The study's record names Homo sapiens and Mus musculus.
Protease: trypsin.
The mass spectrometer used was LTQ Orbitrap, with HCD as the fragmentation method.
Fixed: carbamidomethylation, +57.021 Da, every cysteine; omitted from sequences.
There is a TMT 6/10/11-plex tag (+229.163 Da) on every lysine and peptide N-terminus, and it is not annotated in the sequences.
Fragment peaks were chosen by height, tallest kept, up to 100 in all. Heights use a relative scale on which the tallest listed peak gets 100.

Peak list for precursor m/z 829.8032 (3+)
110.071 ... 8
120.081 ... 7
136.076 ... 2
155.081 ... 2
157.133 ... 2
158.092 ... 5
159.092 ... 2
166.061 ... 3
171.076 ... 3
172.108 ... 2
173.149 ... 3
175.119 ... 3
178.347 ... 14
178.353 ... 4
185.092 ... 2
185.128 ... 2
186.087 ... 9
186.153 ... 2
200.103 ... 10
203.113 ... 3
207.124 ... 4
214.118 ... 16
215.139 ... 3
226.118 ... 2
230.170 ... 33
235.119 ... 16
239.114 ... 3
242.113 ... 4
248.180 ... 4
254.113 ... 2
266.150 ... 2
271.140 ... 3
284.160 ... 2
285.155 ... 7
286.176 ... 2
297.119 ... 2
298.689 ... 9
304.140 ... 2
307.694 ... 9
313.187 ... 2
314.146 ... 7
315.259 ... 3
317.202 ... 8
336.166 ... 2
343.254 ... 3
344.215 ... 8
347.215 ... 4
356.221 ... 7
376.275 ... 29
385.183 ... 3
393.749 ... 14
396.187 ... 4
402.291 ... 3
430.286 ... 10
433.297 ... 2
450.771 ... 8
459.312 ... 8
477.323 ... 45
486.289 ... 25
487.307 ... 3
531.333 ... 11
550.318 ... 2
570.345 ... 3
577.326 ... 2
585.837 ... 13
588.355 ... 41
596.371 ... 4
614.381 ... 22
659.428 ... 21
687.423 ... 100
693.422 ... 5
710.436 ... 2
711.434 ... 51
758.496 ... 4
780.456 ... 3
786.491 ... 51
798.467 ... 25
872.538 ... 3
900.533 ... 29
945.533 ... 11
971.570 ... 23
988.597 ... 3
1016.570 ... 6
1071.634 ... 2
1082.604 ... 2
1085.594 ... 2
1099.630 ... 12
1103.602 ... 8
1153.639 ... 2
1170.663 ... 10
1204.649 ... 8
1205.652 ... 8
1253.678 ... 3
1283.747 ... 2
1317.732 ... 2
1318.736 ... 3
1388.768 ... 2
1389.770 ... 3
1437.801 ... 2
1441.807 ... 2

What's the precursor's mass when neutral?
First m/z − 1.00728, then × 3: 2486.388 Da.

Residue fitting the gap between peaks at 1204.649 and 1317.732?
The gap amounts to 113.083; the matching residue is leucine or isoleucine (L/I) at residue mass 113.084.

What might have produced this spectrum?
1. SLTGVVNAQALTSAFSPHTK (prob. 99%)

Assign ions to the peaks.
* 687.42 = b5
* 711.43 = y4
* 786.49 = b6
* 477.32 = y2
* 588.36 = b4
* 230.17 = tag ion
* 900.53 = b7
* 376.28 = y1
* 798.47 = y5
* 971.57 = b8
* 614.38 = y3
* 659.43 = a5
* 214.12 = internal VN
* 235.12 = internal PH
* 1099.63 = b9
* 531.33 = b3
* 945.53 = y6
* 200.10 = internal AQ
* 430.29 = b2
* 1170.66 = b10
* 186.09 = internal NA
* 298.69 = y3-H2O++
* 307.69 = y3++
* 110.07 = H immonium
* 1103.60 = y8
* 1205.65 = y9 13C
* 317.20 = b1
* 1204.65 = y9
* 459.31 = y2-H2O
* 314.15 = internal NAQ
* 285.16 = internal VNA
* 356.22 = y4++
* 120.08 = F immonium
* 1016.57 = y7
* 158.09 = internal NA-CO
* 693.42 = y4-H2O
* 596.37 = y3-H2O
* 207.12 = internal PH-CO
* 347.22 = y4-H2O++
* 758.50 = a6
* 271.14 = internal AQA
* 402.29 = a2
* 1318.74 = y10 13C
* 570.35 = b4-H2O
* 385.18 = internal NAQA
* 215.14 = internal LT
* 1389.77 = y11 13C
* 872.54 = a7
* 780.46 = y5-H2O
* 239.11 = internal HT
* 157.13 = internal AL-CO
* 172.11 = internal AQ-CO
* 313.19 = internal VVN
* 286.18 = internal ALT
* 1317.73 = y10
* 185.13 = internal AL
* 1388.77 = y11
* 1153.64 = b10-NH3
* 1283.75 = b11
* 1071.63 = a9
* 1085.59 = y8-H2O
* 185.09 = internal SP
* 1082.60 = b9-NH3
* 336.17 = internal PHT

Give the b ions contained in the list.
b1, b2, b3, b4, b5, b6, b7, b8, b9, b10 and b11.

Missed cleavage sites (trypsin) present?
No missed cleavages.

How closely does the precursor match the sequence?
A theoretical m/z of 829.8039 puts the error at -0.8 ppm.